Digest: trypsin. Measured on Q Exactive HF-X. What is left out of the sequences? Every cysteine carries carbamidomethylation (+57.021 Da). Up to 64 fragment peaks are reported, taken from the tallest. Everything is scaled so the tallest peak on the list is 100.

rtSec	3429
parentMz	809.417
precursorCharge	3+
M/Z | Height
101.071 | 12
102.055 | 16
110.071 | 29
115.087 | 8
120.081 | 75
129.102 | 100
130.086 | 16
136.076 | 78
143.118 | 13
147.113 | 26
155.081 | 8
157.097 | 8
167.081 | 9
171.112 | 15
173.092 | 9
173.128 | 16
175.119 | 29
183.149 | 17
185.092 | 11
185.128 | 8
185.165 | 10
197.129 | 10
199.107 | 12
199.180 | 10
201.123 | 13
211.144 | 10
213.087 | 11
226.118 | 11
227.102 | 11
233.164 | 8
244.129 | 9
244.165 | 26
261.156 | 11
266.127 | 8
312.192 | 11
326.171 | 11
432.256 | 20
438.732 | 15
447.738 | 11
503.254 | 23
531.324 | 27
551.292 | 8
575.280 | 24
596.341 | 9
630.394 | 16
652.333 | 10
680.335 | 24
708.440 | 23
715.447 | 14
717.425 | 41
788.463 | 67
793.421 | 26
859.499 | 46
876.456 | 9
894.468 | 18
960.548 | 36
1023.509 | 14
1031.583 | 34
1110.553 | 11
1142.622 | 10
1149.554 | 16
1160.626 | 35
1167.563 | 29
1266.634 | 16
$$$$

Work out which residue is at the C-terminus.
Arginine, i.e. R.

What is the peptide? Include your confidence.
HQATLELTESGVEATAASVVSVAR
Assignment confidence: good
Next best: n/a

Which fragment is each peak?
y1 (175.119), y4 (432.256), y5 (531.324), y6 (630.394), y7 (717.425), y8 (788.463), y9 (859.499), y10 (960.548), y11 (1031.583), y12 (1160.626), b2 (266.127), b5 (551.292), b6 (680.335), b7 (793.421), b8 (894.468), b8^2 (447.738), b9 (1023.509), b11 (1167.563), b12 (1266.634), y12-18 (1142.622), b8-18 (876.456), b8-18^2 (438.732), b9-18^2 (503.254), b11-18 (1149.554), b11-18^2 (575.280), internal GV-28 (129.102), internal VA-28 (143.118), internal AT-18 (155.081), internal GV (157.097), internal VA (171.112), internal AT (173.092), internal SGV-18 (226.118), internal SGV (244.129), Q immonium (101.071), E immonium (102.055), H immonium (110.071)

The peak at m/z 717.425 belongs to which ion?
That's y7 at m/z 717.425, in other words the last 7 residues (SVVSVAR), charge 1+.

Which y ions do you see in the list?
y1, y4, y5, y6, y7, y8, y9, y10, y11 and y12.

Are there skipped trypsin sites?
There are none.

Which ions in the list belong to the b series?
b2, b5, b6, b7, b8, b9, b11 and b12.